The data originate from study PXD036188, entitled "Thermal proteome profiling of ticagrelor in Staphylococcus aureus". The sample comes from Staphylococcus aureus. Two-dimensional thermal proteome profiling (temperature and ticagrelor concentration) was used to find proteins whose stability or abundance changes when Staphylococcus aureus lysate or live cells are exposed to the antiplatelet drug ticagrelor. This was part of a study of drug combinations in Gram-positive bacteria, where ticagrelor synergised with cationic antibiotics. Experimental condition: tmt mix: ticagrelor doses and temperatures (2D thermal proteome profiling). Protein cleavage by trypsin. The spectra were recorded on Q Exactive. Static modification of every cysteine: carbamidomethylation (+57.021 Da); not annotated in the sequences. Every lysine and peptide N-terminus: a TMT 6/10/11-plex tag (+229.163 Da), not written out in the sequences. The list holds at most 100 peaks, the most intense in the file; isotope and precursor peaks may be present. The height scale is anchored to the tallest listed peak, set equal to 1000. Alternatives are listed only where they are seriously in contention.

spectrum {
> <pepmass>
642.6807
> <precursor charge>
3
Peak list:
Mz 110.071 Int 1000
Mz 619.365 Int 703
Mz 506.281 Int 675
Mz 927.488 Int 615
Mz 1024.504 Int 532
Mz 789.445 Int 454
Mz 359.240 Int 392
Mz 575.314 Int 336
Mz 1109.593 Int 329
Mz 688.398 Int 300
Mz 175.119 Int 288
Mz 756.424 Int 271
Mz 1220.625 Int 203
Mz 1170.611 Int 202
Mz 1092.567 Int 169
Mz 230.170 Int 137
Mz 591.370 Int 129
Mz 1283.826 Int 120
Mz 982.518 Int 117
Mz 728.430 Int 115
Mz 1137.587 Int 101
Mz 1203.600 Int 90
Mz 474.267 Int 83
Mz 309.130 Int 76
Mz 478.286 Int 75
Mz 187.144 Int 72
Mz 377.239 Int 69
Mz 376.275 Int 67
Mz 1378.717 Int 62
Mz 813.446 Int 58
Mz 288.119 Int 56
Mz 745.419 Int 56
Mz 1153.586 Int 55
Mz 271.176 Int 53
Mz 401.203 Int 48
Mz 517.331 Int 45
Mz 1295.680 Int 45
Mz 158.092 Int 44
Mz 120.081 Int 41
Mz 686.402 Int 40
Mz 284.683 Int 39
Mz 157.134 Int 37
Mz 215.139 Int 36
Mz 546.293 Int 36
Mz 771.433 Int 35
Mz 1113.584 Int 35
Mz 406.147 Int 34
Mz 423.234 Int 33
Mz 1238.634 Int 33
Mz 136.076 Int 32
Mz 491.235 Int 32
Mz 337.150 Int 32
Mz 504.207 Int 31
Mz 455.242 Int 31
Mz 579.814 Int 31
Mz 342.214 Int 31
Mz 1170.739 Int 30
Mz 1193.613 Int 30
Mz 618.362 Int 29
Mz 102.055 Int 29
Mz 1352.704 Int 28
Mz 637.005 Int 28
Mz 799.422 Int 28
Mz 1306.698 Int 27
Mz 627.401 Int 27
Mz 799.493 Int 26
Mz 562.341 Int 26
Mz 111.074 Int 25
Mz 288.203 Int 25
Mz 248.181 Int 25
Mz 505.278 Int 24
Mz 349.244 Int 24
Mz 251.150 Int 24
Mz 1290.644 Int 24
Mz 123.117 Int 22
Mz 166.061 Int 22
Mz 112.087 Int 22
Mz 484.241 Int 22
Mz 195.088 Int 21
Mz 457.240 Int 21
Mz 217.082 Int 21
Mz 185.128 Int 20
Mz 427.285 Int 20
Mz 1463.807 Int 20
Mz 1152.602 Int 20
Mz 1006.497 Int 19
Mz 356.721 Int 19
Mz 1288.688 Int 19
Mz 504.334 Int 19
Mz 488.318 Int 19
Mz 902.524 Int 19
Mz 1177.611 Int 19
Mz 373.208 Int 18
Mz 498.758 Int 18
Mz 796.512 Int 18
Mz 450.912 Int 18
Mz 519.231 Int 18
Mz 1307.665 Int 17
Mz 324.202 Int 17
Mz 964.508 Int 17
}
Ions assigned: y1 175.119, y2 288.203, y3 359.240, y4 474.267, y5 575.314, y6 688.398, y7 789.445, y8 902.524, y10 1113.584, y11 1170.611, y12 1307.665, b1 377.239, b2 506.281, b3 619.365, b4 756.424, b5 813.446, b7 1024.504, b8 1137.587, b9 1238.634, y1-NH3 158.092, y2-NH3 271.176, y3-NH3 342.214, y4-NH3 457.240, y7-H2O 771.433, y11-H2O 1152.602, y11-NH3 1153.586, y12-NH3 1290.644, b7-H2O 1006.497, b9-H2O 1220.625, a1 349.244, a2 478.286, a3 591.370, a4 728.430, a8 1109.593, p-NH3^3+ 637.005, internal-AI-CO 157.134, internal-AI 185.128, internal-LT-CO 187.144, internal-HG 195.088, internal-LT 215.139, internal-TD 217.082, internal-IH 251.150, internal-TDA 288.119, internal-ITDA 401.203, internal-HGD[Dehydrated]N 406.147, immonium E 102.055, immonium H 110.071, immonium R-NH3 112.087, immonium F 120.081, intact tag 230.170, immonium H isotope 111.074
Ranking: {"FEIHGD[Dehydrated]NLTITDAIR": "85%"}
Modified residues: dehydration on D6 | Chemical formula: C83[13C]4H137N22[15N]O26 | Calculated monoisotopic mass: 1925.0210 Da | Mass error: -0.4 ppm | Share of listed intensity explained: 75% | Protein: Ribosome hibernation promotion factor (hpf, Q99VM3) | Position in protein: 4-18 | Precursor neutral mass: 1925.020 Da | Residues the ladder does not order: D6-N7